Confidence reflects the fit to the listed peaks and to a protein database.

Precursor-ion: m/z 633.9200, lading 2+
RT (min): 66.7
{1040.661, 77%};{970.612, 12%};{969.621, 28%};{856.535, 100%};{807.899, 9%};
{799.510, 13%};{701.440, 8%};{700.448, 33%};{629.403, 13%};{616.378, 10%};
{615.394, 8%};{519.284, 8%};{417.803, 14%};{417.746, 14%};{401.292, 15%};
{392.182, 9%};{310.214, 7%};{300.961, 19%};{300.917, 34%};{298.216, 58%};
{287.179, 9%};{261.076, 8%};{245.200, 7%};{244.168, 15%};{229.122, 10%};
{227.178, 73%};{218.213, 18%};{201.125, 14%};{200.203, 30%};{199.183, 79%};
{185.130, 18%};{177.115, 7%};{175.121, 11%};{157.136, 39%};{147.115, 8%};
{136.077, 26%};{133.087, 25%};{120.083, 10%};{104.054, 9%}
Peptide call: LIAIGVALDLIR, probability 0.99
Molecular formula: C59H107N15O15; Precursor mass error: +14.5 ppm; Matched intensity: 64%; Cleavages seen: 8 of 11; Termini: one end was not made by the enzyme; Order taken from the database: L8-D9
Fragment matches:
  157.136 int IA-CO
  175.121 y1+
  185.130 int IA
  199.183 a2+
  201.125 int LD-CO
  227.178 b2+
  229.122 int LD
  298.216 b3+
  401.292 y3+
  629.403 y5+
  700.448 y6+
  799.510 y7+
  856.535 y8+
  969.621 y9+
  1040.661 y10+

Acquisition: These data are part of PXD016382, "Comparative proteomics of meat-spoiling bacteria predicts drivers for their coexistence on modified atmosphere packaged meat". Sample conditions: material: bacterial cells; medium: meat simulation medium; time: exponential growth phase. The digest was prepared with trypsin. Instrument: Q Exactive HF-X, HCD.